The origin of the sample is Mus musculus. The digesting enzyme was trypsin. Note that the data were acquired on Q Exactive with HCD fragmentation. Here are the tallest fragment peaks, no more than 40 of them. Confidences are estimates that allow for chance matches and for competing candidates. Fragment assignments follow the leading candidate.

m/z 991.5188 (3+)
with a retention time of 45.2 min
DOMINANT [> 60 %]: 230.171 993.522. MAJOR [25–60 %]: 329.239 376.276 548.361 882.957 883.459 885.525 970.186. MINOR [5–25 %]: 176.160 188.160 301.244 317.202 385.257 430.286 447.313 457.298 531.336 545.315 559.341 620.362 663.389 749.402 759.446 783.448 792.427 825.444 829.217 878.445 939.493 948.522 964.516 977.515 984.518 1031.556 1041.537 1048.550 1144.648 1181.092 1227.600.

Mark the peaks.
376.276 is y1 +K[TMT6plex]; 447.313 is y2 +A; 548.361 is y3 +T; 663.389 is y4 +D; 792.427 is y5 +E; 948.522 is y7 +GV; 329.239 is b1 +[TMT6plex]-V; 457.298 is b2 +Q; 620.362 is b3 +Y; 749.402 is b4 +E; 878.445 is b5 +E; 977.515 is b6 +V; 1048.550 is b7 +A; 825.444 is b10^2+ +EK[TMT6plex]D; 882.957 is b11^2+ +D; 939.493 is b12^2+ +L; 1041.537 is b14^2+ +M[Oxidation]G; 430.286 is y2-17; 531.336 is y3-17; 1031.556 is y8-64; 1144.648 is y9-64; 301.244 is a1; 970.186 is parent-64^3+; 230.171 is whole tag; 883.459 is b11^2+ 13C

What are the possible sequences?
1. [TMT6plex]-VQYEEVAEK[TMT6plex]DDLM[Oxidation]GVEDTAK[TMT6plex] [confident, 99%]

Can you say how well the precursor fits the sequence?
Computed m/z 991.5174, giving +1.4 ppm error.

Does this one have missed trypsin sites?
Missed sites: 1, after K9.